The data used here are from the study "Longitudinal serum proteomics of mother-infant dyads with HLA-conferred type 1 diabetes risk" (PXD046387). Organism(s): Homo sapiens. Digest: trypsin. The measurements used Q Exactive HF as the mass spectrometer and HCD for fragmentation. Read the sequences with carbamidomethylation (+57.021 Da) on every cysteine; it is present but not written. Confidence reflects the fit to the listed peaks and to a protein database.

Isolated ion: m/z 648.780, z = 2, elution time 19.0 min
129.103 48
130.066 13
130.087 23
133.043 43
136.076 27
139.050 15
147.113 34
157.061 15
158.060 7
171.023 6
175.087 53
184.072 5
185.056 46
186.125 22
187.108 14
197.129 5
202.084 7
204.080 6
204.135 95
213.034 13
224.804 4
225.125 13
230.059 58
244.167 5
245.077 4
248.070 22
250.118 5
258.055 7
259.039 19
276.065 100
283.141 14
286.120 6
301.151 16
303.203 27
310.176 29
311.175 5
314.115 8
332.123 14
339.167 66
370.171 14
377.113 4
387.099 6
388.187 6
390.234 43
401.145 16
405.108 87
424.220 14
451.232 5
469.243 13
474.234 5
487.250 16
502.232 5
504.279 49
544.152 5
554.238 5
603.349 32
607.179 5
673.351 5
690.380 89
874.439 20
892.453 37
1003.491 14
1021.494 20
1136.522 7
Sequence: CDEW[+15.9949]SVNSVGK - 90%
PTMs: oxidation on W4 | Calculated mass: 1295.5452 Da | Bonds covered: 10 of 10 | Protein match: Serotransferrin (TF, P02787) | Position in protein: 374-384 | Protein's organism: Homo sapiens | Neutral mass: 1295.545 Da
Fragment ions:
276.07 → b2
204.14 → y2
690.38 → y7
405.11 → b3
504.28 → y5
129.10 → y1-18
390.23 → y4
133.04 → a1
892.45 → y8
147.11 → y1
603.35 → y6
303.20 → y3
130.09 → y1-17
186.13 → y2-18
248.07 → a2
1021.49 → y9
874.44 → y8-18
301.15 → internal SVN
487.25 → y5-17
283.14 → internal SVN-18
187.11 → y2-17
1003.49 → y9-18
332.12 → internal EW[+15.9949]
314.12 → internal EW[+15.9949]-18
202.08 → internal NS
258.06 → b2-18
1136.52 → y10
387.10 → b3-18
607.18 → b4
184.07 → internal NS-18
673.35 → y7-17
377.11 → a3
245.08 → internal DE